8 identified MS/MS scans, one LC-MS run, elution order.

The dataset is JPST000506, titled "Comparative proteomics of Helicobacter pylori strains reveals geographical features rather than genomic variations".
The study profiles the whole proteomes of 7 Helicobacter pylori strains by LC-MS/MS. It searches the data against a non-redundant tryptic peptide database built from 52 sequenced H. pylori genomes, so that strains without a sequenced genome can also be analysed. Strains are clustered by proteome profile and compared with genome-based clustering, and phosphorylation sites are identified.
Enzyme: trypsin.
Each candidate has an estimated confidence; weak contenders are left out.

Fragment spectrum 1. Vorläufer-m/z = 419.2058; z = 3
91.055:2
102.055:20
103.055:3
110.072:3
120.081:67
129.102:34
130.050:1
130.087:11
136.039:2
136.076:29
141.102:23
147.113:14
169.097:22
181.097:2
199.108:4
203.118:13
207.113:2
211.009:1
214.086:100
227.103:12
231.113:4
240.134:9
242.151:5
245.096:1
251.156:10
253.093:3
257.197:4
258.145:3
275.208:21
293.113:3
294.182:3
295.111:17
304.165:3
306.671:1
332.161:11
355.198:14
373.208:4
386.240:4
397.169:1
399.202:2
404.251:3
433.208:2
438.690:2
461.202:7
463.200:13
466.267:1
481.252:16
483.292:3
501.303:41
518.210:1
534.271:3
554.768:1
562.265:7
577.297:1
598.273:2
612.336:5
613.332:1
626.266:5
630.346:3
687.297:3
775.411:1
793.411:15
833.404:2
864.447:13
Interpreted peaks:
* 102.055 = Imm-E
* 120.081 = Imm-F
* 129.102 = y1-H2O
* 130.087 = y1-NH3
* 136.076 = Imm-Y
* 141.102 = int PA-CO
* 147.113 = y1
* 169.097 = int PA
* 199.108 = int EP-CO
* 227.103 = int EP
* 231.113 = b2-CH4SO
* 240.134 = int EK-H2O
* 242.151 = y4-H2O++
* 245.096 = int M(ox)P
* 251.156 = y4++
* 257.197 = y2-H2O
* 258.145 = int EK
* 275.208 = y2
* 293.113 = int YE
* 295.111 = b2
* 306.671 = y5-H2O++
* 332.161 = int PAY
* 355.198 = int PEK
* 386.240 = y3-H2O
* 399.202 = b4-CH4SO
* 404.251 = y3
* 461.202 = int PAYE
* 463.200 = b4
* 481.252 = y8++
* 483.292 = y4-H2O
* 501.303 = y4
* 554.768 = y9++
* 562.265 = b5-CH4SO
* 598.273 = a5
* 612.336 = y5-H2O
* 626.266 = b5
* 630.346 = y5
* 687.297 = int PAYEPE
* 793.411 = y6
* 864.447 = y7
Assignment: FM(ox)PAYEPEKK, firm, 99%
Molecular formula: C58H86N12O17S; Share of listed intensity explained: 75%; Protein match: Fumarate reductase flavoprotein subunit (frdA, O06913); Species: Helicobacter pylori; Neutral mass: 1254.596 Da

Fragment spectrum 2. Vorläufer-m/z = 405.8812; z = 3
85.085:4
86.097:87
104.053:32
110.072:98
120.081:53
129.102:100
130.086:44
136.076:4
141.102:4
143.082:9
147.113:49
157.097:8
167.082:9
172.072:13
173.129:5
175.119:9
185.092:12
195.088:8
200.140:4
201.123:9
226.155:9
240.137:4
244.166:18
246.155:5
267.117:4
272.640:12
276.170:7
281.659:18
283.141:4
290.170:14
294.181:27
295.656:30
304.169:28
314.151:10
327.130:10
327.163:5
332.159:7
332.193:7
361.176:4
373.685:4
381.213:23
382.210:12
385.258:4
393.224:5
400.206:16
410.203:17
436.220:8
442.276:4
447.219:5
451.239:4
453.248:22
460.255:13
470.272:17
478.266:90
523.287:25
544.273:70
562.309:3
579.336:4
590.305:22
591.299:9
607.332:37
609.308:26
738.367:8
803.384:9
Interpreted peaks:
* 86.097 = Imm-L/I
* 104.053 = Imm-M
* 110.072 = Imm-H
* 120.081 = Imm-F
* 129.102 = y1-H2O
* 130.086 = y1-NH3
* 147.113 = y1
* 157.097 = int PS-CO
* 167.082 = int PS-H2O
* 172.072 = int GN
* 185.092 = int PS
* 195.088 = int GH
* 276.170 = y2-H2O
* 283.141 = b3-NH3
* 294.181 = y2
* 295.656 = b6-NH3++
* 304.169 = b6++
* 314.151 = int PSF-H2O
* 332.159 = int PSF
* 361.176 = b7-NH3++
* 373.685 = y6++
* 381.213 = y3
* 400.206 = precursor-NH3+++
* 442.276 = a5
* 453.248 = b5-NH3
* 460.255 = y4-H2O
* 470.272 = b5
* 478.266 = y4
* 544.273 = y10++
* 579.336 = a6
* 590.305 = b6-NH3
* 591.299 = y5-H2O
* 607.332 = b6
* 609.308 = y5
* 738.367 = b7
* 803.384 = y7
Assignment: KGNIGHMPSFK, firm, 99%
Molecular formula: C54H86N16O14S; Share of listed intensity explained: 81%; Neutral mass: 1214.622 Da

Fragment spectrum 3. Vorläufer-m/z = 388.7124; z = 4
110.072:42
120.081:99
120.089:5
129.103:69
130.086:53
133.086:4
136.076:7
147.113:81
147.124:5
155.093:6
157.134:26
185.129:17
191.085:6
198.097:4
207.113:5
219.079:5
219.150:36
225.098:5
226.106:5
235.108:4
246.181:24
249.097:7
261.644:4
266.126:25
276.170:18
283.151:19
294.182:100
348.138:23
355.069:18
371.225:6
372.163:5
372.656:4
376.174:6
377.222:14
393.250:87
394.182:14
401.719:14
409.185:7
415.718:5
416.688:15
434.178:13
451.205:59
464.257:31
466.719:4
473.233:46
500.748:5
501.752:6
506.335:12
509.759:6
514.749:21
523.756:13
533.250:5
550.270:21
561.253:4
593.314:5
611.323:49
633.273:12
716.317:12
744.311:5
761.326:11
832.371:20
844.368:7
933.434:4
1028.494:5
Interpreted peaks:
* 110.072 = Imm-H
* 120.081 = Imm-F
* 129.103 = y1-H2O
* 130.086 = y1-NH3
* 147.113 = y1
* 157.134 = a2
* 185.129 = b2
* 225.098 = int SH
* 276.170 = y2-H2O
* 294.182 = y2
* 393.250 = y3
* 409.185 = int HGVD
* 415.718 = b8++
* 473.233 = b9++
* 506.335 = y4
* 514.749 = b10-H2O++
* 523.756 = b10++
* 611.323 = y11-H2O++
* 1028.494 = b10-H2O
Assignment: IAQSHHGVDTLVFK, firm, 99%
Molecular formula: C70H110N20O20; Share of listed intensity explained: 59%; Protein match: Flagellar biosynthesis protein FlhF (flhF, O25679); Species: Helicobacter pylori; Neutral mass: 1550.820 Da
Another precursor seems to contribute: HQQGVFSMVK (3+), giving y2 246.181, b2 266.126, y3 377.222, b3 394.182, b4 451.205, y4 464.257

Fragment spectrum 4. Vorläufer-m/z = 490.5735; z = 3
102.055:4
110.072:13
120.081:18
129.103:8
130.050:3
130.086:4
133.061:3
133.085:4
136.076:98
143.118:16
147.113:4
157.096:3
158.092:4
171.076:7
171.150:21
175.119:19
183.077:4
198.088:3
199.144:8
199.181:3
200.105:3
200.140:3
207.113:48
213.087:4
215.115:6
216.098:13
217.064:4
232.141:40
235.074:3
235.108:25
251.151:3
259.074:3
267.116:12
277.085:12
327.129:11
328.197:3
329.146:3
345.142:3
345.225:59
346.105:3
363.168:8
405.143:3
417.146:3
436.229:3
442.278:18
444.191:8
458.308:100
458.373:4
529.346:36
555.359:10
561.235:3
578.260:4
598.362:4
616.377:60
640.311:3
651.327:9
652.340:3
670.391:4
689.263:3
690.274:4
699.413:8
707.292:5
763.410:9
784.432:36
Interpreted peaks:
* 102.055 = Imm-E
* 136.076 = Imm-Y
* 158.092 = y1-NH3
* 175.119 = y1
* 198.088 = int QS-H2O
* 200.105 = int AQ
* 207.113 = a2
* 215.115 = y2-NH3
* 216.098 = int QS
* 217.064 = int M(ox)S-H2O
* 232.141 = y2
* 235.074 = int M(ox)S
* 235.108 = b2
* 259.074 = int EM(ox)-H2O
* 277.085 = int EM(ox)
* 328.197 = y3-NH3
* 345.142 = int SGAE
* 345.225 = y3
* 363.168 = b3
* 405.143 = int GAEM(ox)
* 458.308 = y4
* 529.346 = y5
* 561.235 = b6-NH3
* 578.260 = b6
* 598.362 = y6-H2O
* 616.377 = y6
* 690.274 = b7-NH3
* 699.413 = y7-CH4SO
* 763.410 = y7
Assignment: YAQSGAEM(ox)SALLGR, firm, 99%
Molecular formula: C61H100N18O22S; Share of listed intensity explained: 69%; Protein match: ATP synthase subunit beta (atpD, P55988); Species: Helicobacter pylori; Neutral mass: 1468.699 Da

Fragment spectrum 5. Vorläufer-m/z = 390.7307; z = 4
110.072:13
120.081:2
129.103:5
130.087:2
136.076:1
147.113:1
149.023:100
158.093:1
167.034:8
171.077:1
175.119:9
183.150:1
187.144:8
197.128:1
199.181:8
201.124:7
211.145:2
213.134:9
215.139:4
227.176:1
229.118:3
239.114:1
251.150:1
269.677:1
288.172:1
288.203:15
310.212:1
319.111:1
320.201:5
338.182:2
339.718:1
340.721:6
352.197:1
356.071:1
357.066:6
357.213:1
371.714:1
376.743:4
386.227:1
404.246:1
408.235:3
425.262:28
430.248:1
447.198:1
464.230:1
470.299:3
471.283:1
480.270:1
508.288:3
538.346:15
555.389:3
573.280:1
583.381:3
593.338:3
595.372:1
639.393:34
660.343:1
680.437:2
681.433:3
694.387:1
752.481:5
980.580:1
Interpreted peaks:
* 110.072 = Imm-H
* 158.093 = y1-NH3
* 175.119 = y1
* 187.144 = int IT-CO
* 197.128 = int IT-H2O
* 199.181 = int LI-CO
* 201.124 = int DL-CO
* 213.134 = y3++
* 215.139 = int IT
* 227.176 = int LI
* 229.118 = int DL
* 239.114 = int TH
* 251.150 = int IH
* 269.677 = y4++
* 288.203 = y2
* 320.201 = y5++
* 352.197 = int TIH
* 376.743 = y6++
* 386.227 = precursor-H2O++++
* 408.235 = y3-NH3
* 425.262 = y3
* 464.230 = b4-NH3
* 538.346 = y4
* 595.372 = y10-H2O++
* 639.393 = y5
* 752.481 = y6
* 980.580 = y8
Assignment: NTHKVDLITIHLR, firm, 99%
Molecular formula: C69H118N22O19; Share of listed intensity explained: 51%; Protein match: Pyridoxine 5'-phosphate synthase (pdxJ, O26102); Species: Helicobacter pylori; Neutral mass: 1558.894 Da

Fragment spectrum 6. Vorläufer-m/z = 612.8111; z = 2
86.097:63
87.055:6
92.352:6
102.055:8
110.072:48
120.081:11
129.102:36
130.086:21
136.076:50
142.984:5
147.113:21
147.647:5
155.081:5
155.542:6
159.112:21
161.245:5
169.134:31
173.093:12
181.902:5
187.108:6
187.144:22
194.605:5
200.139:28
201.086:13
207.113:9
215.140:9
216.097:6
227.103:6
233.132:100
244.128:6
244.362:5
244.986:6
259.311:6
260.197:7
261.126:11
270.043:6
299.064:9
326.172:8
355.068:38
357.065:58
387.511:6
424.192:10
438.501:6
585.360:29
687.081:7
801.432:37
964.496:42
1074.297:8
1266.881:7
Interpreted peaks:
* 86.097 = Imm-L/I
* 102.055 = Imm-E
* 129.102 = y1-H2O
* 130.086 = y1-NH3
* 136.076 = Imm-Y
* 147.113 = y1
* 227.103 = int EP
* 233.132 = a2
* 260.197 = y2
* 261.126 = b2
* 326.172 = int PEV
* 424.192 = b3
* 585.360 = y5
* 801.432 = y7
* 964.496 = y8
Assignment: M(ox)LYSEPEVLK, firm, 99%
Molecular formula: C55H89N11O18S; Share of listed intensity explained: 51%; Protein match: Uroporphyrinogen decarboxylase (hemE, O25325); Species: Helicobacter pylori; Neutral mass: 1223.608 Da

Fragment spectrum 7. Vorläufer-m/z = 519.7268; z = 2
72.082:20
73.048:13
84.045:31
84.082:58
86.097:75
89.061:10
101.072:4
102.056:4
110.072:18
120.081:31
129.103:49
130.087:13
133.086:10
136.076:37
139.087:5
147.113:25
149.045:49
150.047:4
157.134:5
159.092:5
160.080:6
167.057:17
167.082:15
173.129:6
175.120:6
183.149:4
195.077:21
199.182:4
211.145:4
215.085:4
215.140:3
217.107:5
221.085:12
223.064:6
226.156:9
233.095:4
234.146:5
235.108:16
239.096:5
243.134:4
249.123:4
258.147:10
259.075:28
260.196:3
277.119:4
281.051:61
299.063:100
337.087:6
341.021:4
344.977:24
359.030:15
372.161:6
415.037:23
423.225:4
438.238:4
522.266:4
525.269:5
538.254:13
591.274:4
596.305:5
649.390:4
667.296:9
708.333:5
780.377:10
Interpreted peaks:
* 84.045 = a1
* 84.082 = Imm-K-NH3
* 86.097 = Imm-L/I
* 101.072 = Imm-Q
* 102.056 = Imm-E
* 120.081 = Imm-F
* 129.103 = y1-H2O
* 130.087 = y1-NH3
* 147.113 = y1
* 195.077 = b2-CH4SO
* 258.147 = y2-H2O
* 259.075 = b2
* 372.161 = b3
* 423.225 = y3
* 538.254 = y4
* 667.296 = y5
* 780.377 = y6
Assignment: (pyro)-QM(ox)LEDFEK, firm, 99%
Molecular formula: C45H67N9O17S; Share of listed intensity explained: 40%; Protein match: Trigger factor (tig, P56420); Species: Helicobacter pylori; Neutral mass: 1037.439 Da

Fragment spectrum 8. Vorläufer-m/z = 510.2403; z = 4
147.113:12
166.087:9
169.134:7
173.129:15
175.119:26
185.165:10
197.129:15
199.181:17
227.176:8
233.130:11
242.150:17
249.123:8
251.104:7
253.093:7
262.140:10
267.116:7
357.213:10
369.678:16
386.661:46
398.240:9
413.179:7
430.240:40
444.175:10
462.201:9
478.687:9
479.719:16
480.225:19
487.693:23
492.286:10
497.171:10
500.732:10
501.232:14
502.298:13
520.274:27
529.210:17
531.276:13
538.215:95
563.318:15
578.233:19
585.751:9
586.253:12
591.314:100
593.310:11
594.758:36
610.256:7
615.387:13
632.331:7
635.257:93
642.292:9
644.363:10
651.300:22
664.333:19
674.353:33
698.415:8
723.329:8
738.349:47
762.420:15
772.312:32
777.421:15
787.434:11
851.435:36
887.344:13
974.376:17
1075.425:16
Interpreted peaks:
* 175.119 = y1
* 199.181 = int LL-CO
* 227.176 = int LL
* 253.093 = int DH
* 386.661 = y6++
* 444.175 = y7++
* 478.687 = y8-H2O++
* 487.693 = y8++
* 529.210 = y9-H2O++
* 538.215 = y9++
* 578.233 = y4
* 585.751 = y10-H2O++
* 586.253 = y10-H2O++ M+1
* 594.758 = y10++
* 635.257 = y5
* 642.292 = y11-H2O++
* 651.300 = y11++
* 772.312 = y6
* 887.344 = y7
* 974.376 = y8
* 1075.425 = y9
Assignment: KLNYAM(ox)LLTSDHGNC(cam)ER, firm, 99%
Molecular formula: C84H136N26O29S2; Share of listed intensity explained: 43%; Protein match: 2,3-bisphosphoglycerate-independent phosphoglycerate mutase (gpmI, A0A518YEK1); Species: Helicobacter pylori; Neutral mass: 2036.932 Da